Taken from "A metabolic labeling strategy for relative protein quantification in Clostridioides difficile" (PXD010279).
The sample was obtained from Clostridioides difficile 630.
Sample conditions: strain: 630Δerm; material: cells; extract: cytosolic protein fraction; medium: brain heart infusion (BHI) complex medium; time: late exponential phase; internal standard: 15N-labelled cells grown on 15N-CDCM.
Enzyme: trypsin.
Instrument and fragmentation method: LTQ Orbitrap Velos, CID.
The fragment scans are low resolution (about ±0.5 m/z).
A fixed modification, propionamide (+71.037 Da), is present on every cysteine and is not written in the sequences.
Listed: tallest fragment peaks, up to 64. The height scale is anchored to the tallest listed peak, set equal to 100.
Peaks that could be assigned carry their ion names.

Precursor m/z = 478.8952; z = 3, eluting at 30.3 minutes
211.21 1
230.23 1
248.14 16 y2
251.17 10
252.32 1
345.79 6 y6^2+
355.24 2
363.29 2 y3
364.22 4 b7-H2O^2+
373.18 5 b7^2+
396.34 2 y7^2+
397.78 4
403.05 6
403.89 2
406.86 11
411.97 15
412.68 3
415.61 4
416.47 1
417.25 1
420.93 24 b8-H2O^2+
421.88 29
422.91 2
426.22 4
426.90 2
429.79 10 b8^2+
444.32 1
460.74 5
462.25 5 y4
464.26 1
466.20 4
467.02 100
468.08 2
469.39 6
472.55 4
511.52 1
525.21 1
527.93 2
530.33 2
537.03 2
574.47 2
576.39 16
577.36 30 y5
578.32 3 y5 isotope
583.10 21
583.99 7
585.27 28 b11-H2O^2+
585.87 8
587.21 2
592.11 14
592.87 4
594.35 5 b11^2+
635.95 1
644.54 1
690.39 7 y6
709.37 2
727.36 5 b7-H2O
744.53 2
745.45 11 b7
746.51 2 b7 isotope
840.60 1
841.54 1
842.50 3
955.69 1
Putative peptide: EREN(+0.98)GGTLDVDTK (prob. 90%)
Formula: C57H95N17O26
Monoisotopic mass: 1433.6634 Da
Error: +0.2 ppm
Cleavages seen: 6 of 12
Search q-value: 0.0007
Residues whose order the peaks leave open: E1-G6, T12-K13